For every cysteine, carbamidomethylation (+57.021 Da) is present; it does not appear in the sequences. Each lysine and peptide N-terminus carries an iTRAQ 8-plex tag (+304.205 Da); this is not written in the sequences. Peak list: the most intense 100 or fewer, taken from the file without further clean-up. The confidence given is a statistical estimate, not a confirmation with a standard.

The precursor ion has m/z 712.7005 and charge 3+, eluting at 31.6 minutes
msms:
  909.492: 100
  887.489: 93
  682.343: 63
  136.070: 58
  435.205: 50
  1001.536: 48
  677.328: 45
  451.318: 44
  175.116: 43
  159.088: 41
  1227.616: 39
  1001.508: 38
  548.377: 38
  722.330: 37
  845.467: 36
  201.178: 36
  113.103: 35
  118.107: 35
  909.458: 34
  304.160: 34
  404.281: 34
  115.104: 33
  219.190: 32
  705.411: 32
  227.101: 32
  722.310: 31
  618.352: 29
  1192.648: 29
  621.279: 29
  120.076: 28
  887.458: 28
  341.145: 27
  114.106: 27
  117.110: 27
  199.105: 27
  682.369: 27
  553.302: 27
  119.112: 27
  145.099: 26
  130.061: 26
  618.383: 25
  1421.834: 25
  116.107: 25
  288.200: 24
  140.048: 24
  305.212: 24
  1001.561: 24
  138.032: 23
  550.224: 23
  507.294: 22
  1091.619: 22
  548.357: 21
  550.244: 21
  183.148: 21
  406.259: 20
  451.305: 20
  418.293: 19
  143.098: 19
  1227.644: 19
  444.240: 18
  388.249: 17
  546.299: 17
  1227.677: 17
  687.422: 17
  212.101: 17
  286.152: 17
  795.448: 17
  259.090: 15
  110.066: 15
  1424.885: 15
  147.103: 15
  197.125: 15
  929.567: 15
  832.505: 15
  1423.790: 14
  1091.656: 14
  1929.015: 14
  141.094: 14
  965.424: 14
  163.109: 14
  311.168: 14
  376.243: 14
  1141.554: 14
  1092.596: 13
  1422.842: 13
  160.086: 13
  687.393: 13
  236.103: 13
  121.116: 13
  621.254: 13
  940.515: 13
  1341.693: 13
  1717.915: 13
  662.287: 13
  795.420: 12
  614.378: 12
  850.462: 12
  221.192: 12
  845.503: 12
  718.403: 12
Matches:
  TM[+15.9949]EINPENPIMEELR (0.99)
Mods: oxidation on M2; Error: +11.8 ppm; Share of listed intensity explained: 27%; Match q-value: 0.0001; Order not fixed by the main ion series: P6-E7, P9-I10
Identified fragments: 175.116 -> y1, 288.200 -> y2, 546.299 -> y4, 677.328 -> y5, 887.458 -> y7, 444.240 -> y7++, 1001.508 -> y8, 1227.616 -> y10, 406.259 -> b1, 553.302 -> b2, 682.343 -> b3, 795.420 -> b4, 909.458 -> b5, 845.467 -> b5-CH4SO, 305.212 -> cleaved tag, 113.103 -> tag reporter, 114.106 -> tag reporter, 115.104 -> tag reporter, 116.107 -> tag reporter, 117.110 -> tag reporter, 118.107 -> tag reporter, 119.112 -> tag reporter, 121.116 -> tag reporter

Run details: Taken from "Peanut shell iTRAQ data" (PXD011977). The biological source of the sample is Arachis hypogaea. Peptides were generated by digestion with trypsin. The spectra were recorded on TripleTOF 5600.